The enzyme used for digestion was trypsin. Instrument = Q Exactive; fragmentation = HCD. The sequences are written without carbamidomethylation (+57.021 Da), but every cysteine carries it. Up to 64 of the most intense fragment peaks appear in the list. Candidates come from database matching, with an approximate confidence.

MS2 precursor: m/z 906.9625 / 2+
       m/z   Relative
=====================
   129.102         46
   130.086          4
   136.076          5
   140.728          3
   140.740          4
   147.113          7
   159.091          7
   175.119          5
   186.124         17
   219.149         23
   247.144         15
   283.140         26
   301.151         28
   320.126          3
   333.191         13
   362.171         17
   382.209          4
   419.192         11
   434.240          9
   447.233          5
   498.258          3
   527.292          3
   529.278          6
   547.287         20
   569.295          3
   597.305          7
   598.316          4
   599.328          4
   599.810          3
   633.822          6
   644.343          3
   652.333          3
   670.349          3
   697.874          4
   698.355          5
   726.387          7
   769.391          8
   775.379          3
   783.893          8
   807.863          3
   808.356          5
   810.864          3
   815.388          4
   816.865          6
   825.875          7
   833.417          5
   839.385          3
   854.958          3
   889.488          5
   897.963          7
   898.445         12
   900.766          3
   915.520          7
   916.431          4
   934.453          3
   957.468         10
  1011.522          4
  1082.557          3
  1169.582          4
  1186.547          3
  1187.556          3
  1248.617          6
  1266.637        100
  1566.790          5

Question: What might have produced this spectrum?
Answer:
- FVN[Deamidated]GKPSALEATYTWK	very high

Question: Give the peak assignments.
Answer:
| m/z | ion |
|---|---|
| 129.10 | y1-H2O |
| 130.09 | y1-NH3 |
| 136.08 | Y immonium |
| 147.11 | y1 |
| 159.09 | W immonium |
| 186.12 | internal-GK |
| 219.15 | a2 |
| 247.14 | b2 |
| 301.15 | internal-N[Deamidated]GK |
| 333.19 | y2 |
| 362.17 | b3 |
| 419.19 | b4 |
| 434.24 | y3 |
| 498.26 | internal-PSALE |
| 529.28 | b5-H2O |
| 547.29 | b5 |
| 569.30 | internal-PSALEA |
| 597.31 | y4 |
| 599.81 | b12-H2O++ |
| 633.82 | y11++ |
| 644.34 | b6 |
| 697.87 | y12++ |
| 698.36 | y5 |
| 726.39 | y13++ |
| 769.39 | y6 |
| 775.38 | y14-NH3++ |
| 783.89 | y14++ |
| 833.42 | y15++ |
| 897.96 | precursor-H2O++ |
| 898.45 | y7 |
| 1011.52 | y8 |
| 1082.56 | y9 |
| 1169.58 | y10 |
| 1248.62 | y11-H2O |
| 1266.64 | y11 |
| 1566.79 | y14 |